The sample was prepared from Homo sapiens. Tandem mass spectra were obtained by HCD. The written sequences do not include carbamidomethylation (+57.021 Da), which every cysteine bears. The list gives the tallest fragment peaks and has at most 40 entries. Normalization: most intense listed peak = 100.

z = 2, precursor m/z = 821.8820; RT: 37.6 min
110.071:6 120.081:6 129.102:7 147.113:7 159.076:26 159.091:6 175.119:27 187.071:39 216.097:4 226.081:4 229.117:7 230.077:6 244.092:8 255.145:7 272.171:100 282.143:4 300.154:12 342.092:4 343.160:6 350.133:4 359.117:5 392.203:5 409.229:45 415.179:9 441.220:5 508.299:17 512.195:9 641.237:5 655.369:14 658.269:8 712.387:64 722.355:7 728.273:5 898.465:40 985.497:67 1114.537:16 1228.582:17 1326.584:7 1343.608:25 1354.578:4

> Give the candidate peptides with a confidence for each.
1. DALDNESWGFVHPR (99%)

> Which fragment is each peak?
- immonium H, 110.071
- immonium F, 120.081
- a2, 159.076
- immonium W, 159.091
- y1, 175.119
- b2, 187.071
- int. NE-CO, 216.097
- int. NE-H2O, 226.081
- int. LD, 229.117
- int. DN, 230.077
- int. NE, 244.092
- y2-NH3, 255.145
- y2, 272.171
- b3-H2O, 282.143
- b3, 300.154
- int. LDN, 343.160
- int. DNE, 359.117
- y3-NH3, 392.203
- y3, 409.229
- b4, 415.179
- y7-NH3++, 441.220
- y4, 508.299
- b5-NH3, 512.195
- b6-NH3, 641.237
- y5, 655.369
- b6, 658.269
- y6, 712.387
- b7-NH3, 728.273
- y7, 898.465
- y8, 985.497
- y9, 1114.537
- y10, 1228.582
- y11-NH3, 1326.584
- y11, 1343.608
- b12-NH3, 1354.578

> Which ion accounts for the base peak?
Ion: y2. m/z: 272.171. Corresponds to the last 2 residues (PR), charge 1+.

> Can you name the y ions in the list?
y1, y2, y3, y4, y5, y6, y7, y8, y9, y10 and y11.

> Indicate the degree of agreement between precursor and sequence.
The calculated value is m/z 821.8841, and the resulting error is -2.5 ppm.

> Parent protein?
Reticulophagy regulator 3 (RETREG3, Q86VR2), residues 120 to 133.